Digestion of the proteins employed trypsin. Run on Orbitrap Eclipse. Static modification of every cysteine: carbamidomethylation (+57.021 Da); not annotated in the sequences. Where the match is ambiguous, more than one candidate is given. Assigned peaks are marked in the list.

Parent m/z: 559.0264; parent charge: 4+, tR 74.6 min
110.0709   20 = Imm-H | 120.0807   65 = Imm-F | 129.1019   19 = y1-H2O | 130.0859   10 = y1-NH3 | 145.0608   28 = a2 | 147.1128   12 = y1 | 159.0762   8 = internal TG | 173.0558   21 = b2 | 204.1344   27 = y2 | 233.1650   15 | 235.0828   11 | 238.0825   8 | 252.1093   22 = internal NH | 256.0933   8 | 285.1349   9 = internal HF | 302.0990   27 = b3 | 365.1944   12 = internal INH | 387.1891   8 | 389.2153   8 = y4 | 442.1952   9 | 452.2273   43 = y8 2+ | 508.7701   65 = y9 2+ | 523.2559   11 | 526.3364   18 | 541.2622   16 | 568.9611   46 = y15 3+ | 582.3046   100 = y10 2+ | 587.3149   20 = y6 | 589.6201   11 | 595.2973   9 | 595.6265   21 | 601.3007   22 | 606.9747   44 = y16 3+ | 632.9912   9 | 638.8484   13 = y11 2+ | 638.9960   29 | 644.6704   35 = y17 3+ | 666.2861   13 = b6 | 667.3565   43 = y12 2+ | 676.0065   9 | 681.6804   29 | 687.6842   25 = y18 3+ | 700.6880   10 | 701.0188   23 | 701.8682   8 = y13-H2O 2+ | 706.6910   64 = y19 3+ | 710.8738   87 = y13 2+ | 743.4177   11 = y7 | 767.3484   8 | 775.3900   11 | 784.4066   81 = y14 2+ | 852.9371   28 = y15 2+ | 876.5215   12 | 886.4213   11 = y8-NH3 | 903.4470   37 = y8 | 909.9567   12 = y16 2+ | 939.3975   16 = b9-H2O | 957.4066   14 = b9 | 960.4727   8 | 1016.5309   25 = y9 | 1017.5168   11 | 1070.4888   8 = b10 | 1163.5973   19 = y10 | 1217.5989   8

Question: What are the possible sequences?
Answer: N(+0.98)GEINHFSGLFLCRPTGQGK
Confidence: confident
Next best: none